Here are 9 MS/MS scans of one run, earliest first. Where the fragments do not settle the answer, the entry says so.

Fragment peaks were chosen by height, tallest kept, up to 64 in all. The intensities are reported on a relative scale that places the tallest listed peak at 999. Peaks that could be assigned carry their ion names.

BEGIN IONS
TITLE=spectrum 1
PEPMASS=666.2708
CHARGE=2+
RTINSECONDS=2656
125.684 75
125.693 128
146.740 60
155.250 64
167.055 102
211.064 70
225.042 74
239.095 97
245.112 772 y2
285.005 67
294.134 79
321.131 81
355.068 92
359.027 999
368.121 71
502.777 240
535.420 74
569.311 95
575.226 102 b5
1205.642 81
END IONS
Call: YGPPC[Carbamidomethyl]PSC[Carbamidomethyl]PAPE
ID confidence: tentative
Could also be: none close

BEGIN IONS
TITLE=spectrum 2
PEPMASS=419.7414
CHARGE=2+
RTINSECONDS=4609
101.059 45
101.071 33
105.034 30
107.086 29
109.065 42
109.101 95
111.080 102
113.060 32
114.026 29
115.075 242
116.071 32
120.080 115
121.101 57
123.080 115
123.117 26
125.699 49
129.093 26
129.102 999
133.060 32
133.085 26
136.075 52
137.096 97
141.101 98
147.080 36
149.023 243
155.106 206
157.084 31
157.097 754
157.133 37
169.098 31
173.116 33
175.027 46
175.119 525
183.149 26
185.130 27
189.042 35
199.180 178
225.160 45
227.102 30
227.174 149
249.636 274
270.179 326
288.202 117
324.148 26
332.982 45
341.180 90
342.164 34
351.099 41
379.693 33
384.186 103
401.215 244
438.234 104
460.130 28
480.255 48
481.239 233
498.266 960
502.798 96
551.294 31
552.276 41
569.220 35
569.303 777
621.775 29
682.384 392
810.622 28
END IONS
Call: no reliable match

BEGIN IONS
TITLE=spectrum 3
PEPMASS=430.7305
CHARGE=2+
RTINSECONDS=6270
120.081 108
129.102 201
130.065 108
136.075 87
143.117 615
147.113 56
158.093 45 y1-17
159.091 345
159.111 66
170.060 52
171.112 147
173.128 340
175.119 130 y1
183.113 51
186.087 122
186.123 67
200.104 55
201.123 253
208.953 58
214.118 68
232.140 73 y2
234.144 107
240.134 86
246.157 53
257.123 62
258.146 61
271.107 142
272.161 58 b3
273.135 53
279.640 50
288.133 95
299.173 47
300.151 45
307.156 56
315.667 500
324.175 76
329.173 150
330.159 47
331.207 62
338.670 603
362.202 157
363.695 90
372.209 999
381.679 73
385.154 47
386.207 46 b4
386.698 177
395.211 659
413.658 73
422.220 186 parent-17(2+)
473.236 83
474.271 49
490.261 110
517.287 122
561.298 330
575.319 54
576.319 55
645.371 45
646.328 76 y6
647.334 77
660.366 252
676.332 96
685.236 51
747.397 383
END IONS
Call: TLGNDKGR
ID confidence: tentative
Could also be: none close

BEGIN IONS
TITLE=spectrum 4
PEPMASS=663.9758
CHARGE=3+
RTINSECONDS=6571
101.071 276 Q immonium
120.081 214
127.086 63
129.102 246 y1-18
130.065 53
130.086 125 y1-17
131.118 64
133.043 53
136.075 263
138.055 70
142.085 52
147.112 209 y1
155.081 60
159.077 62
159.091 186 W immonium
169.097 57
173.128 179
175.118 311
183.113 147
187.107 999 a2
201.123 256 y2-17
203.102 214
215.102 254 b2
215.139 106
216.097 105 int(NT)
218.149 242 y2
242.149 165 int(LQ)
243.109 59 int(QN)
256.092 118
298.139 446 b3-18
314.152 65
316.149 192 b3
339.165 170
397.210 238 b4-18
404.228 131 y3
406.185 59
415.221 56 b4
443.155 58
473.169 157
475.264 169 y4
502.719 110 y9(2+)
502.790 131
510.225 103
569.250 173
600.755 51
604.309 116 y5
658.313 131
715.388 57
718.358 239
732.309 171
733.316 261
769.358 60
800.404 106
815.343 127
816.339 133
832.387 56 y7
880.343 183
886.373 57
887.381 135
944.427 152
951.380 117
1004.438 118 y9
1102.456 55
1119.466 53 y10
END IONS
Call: DVTVLQNTDGN[Deamidated]NNEAWAK
ID confidence: leaning
Could also be: DVTVLQNTDGNN[Deamidated]NEAWAK - doubtful

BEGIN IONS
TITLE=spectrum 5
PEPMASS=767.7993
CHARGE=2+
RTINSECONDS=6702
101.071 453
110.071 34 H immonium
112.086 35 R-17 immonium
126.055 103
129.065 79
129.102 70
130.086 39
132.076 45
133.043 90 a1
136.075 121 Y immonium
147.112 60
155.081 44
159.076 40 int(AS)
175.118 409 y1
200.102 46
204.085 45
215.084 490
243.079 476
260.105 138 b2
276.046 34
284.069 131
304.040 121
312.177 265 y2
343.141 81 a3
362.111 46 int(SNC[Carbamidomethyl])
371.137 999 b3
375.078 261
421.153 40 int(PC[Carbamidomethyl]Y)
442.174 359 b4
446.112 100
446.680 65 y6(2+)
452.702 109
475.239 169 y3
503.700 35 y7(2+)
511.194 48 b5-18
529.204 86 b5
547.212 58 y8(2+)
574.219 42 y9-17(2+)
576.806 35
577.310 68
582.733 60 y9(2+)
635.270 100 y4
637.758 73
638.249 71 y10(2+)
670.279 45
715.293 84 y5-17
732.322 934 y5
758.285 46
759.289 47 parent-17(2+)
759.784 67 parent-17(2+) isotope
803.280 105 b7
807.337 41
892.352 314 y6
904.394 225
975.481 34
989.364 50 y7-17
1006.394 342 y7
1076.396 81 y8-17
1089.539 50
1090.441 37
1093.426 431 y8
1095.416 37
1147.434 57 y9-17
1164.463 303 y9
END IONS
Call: C[Carbamidomethyl]VQ[Ammonia-loss]ASNC[Carbamidomethyl]PC[Carbamidomethyl]YHR
ID confidence: leaning
Could also be: none close

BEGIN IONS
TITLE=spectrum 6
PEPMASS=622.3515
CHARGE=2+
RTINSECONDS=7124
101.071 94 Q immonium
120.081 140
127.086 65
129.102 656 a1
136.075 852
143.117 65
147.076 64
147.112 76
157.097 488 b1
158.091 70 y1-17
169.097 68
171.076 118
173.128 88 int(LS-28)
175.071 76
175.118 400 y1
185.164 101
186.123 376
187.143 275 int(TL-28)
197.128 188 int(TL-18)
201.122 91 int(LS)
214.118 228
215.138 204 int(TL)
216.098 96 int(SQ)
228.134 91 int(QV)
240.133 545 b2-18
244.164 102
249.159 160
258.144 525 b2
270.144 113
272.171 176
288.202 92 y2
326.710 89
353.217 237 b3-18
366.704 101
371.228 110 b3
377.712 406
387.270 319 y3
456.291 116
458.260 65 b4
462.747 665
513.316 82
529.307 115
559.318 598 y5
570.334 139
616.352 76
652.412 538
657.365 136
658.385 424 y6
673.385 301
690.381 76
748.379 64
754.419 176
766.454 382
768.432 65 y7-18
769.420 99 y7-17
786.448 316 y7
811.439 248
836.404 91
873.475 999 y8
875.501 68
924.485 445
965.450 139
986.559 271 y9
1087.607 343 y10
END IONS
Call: [Carbamyl]-ITLSQVGDVLR
ID confidence: fairly confident
Could also be: none close

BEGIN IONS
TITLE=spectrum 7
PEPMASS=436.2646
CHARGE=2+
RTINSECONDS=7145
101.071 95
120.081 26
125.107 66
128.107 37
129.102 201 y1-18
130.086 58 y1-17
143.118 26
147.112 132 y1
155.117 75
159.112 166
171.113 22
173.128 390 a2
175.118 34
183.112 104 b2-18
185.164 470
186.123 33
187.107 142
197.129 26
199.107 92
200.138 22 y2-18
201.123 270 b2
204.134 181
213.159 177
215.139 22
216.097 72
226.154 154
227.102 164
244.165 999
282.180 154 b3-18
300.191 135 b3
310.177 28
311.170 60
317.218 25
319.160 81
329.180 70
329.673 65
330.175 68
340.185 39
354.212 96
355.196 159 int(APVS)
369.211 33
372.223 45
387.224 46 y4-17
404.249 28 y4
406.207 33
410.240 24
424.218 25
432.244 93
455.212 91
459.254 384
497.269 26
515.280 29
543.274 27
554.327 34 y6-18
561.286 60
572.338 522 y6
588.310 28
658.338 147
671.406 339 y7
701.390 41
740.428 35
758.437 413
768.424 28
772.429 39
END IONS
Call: TVVAPVSAK
ID confidence: doubtful
Could also be: none close

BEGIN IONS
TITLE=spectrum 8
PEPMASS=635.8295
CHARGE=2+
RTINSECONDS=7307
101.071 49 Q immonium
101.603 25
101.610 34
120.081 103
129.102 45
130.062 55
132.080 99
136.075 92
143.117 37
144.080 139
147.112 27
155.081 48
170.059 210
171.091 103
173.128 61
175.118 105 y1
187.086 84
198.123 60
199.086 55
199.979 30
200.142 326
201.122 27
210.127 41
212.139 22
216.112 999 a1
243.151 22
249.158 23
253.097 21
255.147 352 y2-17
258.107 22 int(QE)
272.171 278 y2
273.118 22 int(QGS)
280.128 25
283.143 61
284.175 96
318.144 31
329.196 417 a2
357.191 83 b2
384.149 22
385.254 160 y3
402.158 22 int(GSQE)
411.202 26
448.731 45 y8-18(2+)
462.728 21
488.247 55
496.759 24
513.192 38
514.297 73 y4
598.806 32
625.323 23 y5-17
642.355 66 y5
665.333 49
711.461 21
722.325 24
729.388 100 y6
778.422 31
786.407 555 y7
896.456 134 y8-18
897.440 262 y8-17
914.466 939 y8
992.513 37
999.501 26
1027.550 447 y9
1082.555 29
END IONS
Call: [Carbamidomethyl]-WLQGSQELPR
ID confidence: fairly confident
Could also be: none close

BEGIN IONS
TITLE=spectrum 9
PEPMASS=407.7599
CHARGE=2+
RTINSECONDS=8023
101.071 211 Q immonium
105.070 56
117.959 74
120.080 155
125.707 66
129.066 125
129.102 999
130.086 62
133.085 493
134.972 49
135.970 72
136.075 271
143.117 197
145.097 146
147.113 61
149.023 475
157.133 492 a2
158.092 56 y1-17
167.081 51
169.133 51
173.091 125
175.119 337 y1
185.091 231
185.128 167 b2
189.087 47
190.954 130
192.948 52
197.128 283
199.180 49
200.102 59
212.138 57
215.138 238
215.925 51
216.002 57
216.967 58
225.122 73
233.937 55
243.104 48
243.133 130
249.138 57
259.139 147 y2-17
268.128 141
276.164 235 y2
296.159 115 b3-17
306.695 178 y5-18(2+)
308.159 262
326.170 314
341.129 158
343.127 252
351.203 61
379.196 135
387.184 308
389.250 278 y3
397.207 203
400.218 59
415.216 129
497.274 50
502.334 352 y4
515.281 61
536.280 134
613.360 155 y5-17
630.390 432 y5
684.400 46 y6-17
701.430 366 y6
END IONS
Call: LAQLITR
ID confidence: tentative
Could also be: LAQIITR - tentative

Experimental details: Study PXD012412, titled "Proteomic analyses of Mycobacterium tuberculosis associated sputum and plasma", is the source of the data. Organisms in this study: Mycobacterium tuberculosis and Homo sapiens. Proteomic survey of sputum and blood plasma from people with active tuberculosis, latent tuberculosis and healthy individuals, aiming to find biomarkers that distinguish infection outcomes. Recorded for this sample: extract: FASP tryptic digest. The sample was digested using trypsin. The instrument was Q Exactive, and the fragmentation method was HCD.